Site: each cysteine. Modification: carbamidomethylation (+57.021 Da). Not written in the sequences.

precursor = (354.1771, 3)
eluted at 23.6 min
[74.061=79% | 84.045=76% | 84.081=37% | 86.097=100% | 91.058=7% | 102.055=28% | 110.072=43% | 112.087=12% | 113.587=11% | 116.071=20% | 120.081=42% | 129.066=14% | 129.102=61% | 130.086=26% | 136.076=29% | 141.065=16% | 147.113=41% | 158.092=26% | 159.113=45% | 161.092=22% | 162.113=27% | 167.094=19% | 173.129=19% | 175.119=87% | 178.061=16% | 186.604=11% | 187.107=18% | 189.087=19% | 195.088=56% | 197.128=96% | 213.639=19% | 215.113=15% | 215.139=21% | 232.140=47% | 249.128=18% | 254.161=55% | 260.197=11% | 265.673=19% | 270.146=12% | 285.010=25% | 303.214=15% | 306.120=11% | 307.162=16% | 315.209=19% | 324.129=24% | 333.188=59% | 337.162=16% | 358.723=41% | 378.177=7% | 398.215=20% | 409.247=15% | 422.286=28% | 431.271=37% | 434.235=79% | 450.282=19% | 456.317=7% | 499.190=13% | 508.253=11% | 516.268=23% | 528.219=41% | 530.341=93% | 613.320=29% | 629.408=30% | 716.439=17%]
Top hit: GHEFGVTTGR - very strong, 99%
Molecular formula: C45H69N15O15; Calculated mass: 1059.5098 Da; Share of listed intensity explained: 37%; Bond coverage: 7 of 9; Precursor neutral mass: 1059.509 Da; Residues whose order the peaks leave open: G1-H2, F4-G5
Ion assignments:
mz,ion
175.119,y1
434.235,y4
74.061,immonium T
84.045,immonium E-H2O
333.188,y3
195.088,b2
232.140,y2
110.072,immonium H
120.081,immonium F
528.219,b5
102.055,immonium E
158.092,y1-NH3
324.129,b3
167.094,a2
215.113,y2-NH3
112.087,immonium R-NH3
306.120,b3-H2O
Likely co-fragmented peptide: ELTSVVQKR/3 at m/z 353.88, with y2 303.214, y3 431.271, y4 530.341, y5 629.408, y6 716.439

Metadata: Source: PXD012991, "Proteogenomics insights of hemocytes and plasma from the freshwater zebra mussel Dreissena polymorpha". The origin of the sample is Dreissena polymorpha. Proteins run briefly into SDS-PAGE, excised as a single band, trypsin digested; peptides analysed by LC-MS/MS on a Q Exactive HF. The proteins had been digested by trypsin.